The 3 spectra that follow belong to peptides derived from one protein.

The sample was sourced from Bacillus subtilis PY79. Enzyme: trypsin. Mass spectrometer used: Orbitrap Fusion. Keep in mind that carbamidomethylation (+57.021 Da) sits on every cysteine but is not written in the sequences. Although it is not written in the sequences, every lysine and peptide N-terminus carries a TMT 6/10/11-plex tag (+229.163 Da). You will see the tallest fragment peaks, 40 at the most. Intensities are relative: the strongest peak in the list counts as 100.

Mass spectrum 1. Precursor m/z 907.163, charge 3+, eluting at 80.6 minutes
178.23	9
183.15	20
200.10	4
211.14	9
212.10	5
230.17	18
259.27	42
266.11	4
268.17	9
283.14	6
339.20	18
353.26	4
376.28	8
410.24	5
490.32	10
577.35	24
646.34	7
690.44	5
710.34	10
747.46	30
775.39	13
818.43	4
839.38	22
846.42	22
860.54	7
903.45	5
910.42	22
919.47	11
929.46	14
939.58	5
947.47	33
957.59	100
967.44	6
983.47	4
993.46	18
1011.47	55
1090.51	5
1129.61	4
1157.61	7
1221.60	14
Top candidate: M[Oxidation]GFEEATPIQAQTIPLGLSNK - 99%
Assignments: [(957.59, "y7"), (1011.47, "b7"), (947.47, "b7-CH4SO"), (747.46, "y5"), (577.35, "y3"), (910.42, "b6"), (839.38, "b5"), (846.42, "b6-CH4SO"), (183.15, "PI-CO internal"), (230.17, "tag ion"), (993.46, "b7-H2O"), (339.20, "PIQ internal"), (1221.60, "b9"), (775.39, "b5-CH4SO"), (490.32, "y2"), (710.34, "b4"), (268.17, "PLG internal"), (211.14, "PI internal"), (376.28, "y1"), (1157.61, "b9-CH4SO"), (860.54, "y6"), (646.34, "b4-CH4SO"), (939.58, "y7-H2O"), (690.44, "y4"), (1090.51, "b8-H2O"), (410.24, "PIQA internal"), (983.47, "a7"), (200.10, "QA internal")]

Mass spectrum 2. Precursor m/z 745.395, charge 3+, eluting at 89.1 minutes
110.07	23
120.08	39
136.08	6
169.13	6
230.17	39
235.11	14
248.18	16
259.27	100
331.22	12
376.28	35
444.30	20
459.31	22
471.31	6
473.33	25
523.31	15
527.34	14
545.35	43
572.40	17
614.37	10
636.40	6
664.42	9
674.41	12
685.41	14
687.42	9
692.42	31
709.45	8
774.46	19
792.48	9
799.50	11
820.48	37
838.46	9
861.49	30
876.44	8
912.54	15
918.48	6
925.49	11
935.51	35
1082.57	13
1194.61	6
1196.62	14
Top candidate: TITFQDFNLSSDLM[Oxidation]K - 99%
Assignments: [(545.35, "b3"), (120.08, "immonium F"), (230.17, "tag ion"), (820.48, "b5"), (935.51, "b6"), (376.28, "y1"), (692.42, "b4"), (861.49, "y6-CH4SO"), (459.31, "y2-CH4SO"), (444.30, "b2"), (774.46, "y5-CH4SO"), (572.40, "y3-CH4SO"), (523.31, "y2"), (1196.62, "b8"), (527.34, "b3-H2O"), (1082.57, "b7"), (674.41, "b4-H2O"), (331.22, "b1"), (925.49, "y6"), (838.46, "y5"), (792.48, "a5"), (664.42, "a4"), (687.42, "y4-CH4SO"), (636.40, "y3"), (918.48, "b6-NH3")]

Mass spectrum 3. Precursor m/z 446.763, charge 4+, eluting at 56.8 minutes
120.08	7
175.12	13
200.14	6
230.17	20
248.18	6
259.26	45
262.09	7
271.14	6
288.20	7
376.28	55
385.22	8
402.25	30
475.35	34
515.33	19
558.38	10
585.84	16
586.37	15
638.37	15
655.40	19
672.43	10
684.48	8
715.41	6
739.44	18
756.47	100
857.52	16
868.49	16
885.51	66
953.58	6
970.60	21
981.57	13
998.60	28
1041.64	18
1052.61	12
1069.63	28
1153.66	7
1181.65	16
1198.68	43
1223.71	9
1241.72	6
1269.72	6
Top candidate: RRVDELAEALNLR - 99%
Assignments: [(756.47, "b4"), (885.51, "b5"), (1198.68, "b8"), (402.25, "y3"), (1069.63, "b7"), (998.60, "b6"), (970.60, "a6"), (230.17, "tag ion"), (515.33, "y4"), (739.44, "b4-NH3"), (1041.64, "a7"), (868.49, "b5-NH3"), (1181.65, "b8-NH3"), (857.52, "a5"), (586.37, "y5"), (981.57, "b6-NH3"), (175.12, "y1"), (1052.61, "b7-NH3"), (385.22, "y3-NH3"), (288.20, "y2"), (1269.72, "b9"), (715.41, "y6"), (1241.72, "a9")]

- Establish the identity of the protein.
  DEAD-box ATP-dependent RNA helicase CshA (cshA, P96614).

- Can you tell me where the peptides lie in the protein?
  TITFQDFNLSSDLMK (2-16), MGFEEATPIQAQTIPLGLSNK (21-41), RRVDELAEALNLR (252-264).

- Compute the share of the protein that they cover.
  covered=49; length=494 residues; coverage=10%